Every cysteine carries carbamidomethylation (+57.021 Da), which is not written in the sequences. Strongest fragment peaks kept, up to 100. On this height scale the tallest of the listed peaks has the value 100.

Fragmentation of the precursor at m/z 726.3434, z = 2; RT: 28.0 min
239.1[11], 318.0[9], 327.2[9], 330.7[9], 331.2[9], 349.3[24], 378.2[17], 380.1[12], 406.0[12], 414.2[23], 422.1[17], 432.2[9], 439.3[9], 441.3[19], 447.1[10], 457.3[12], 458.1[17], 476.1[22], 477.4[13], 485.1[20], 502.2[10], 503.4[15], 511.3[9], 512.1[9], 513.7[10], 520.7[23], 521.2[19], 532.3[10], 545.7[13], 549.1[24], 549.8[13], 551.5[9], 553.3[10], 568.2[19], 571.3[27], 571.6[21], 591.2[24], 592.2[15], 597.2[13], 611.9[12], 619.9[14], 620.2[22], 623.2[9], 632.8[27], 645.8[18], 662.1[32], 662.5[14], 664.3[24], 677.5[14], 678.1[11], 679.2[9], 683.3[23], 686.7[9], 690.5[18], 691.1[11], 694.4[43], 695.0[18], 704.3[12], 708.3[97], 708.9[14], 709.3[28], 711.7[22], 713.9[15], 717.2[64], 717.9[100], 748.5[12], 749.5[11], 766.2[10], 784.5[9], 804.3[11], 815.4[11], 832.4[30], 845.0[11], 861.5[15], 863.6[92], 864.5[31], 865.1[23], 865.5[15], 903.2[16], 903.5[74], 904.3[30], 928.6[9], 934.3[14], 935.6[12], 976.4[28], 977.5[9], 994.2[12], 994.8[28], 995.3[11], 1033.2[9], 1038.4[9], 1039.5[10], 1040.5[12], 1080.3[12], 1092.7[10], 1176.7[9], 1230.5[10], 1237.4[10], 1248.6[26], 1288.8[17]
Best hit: [-17.0265]-QAGATHAQLDNSAGK, confident
Formula: C59H94N20O23
Monoisotopic mass: 1450.6801 Da
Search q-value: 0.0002
Organism: Prymnesium parvum
Precursor neutral mass: 1450.672 Da
Order not shown by the fragments: Q1-T5, N11-A13, G14-K15
Peak labels:
| m/z | ion |
|---|---|
| 476.1 | y5 |
| 591.2 | y6 |
| 704.3 | y7 |
| 832.4 | y8 |
| 903.5 | y9 |
| 1040.5 | y10 |
| 549.1 | b6 |
| 620.2 | b7 |
| 861.5 | b9 |
| 976.4 | b10 |
| 1248.6 | b13 |
| 662.1 | y14-H2O²⁺ |
| 532.3 | b6-NH3 |
| 1230.5 | b13-H2O |
| 717.2 | precursor-H2O²⁺ |
| 904.3 | y9 M+1 |
| 977.5 | b10 M+1 |

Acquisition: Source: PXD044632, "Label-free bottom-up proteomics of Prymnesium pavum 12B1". Organism(s): Prymnesium parvum. The sample: strain: 12B1; material: lyophilized cell pellet; extract: tryptic peptides (urea/SDS lysate). Digested with trypsin. Setup: Orbitrap Fusion, CID. The fragment scans are low resolution (about ±0.5 m/z).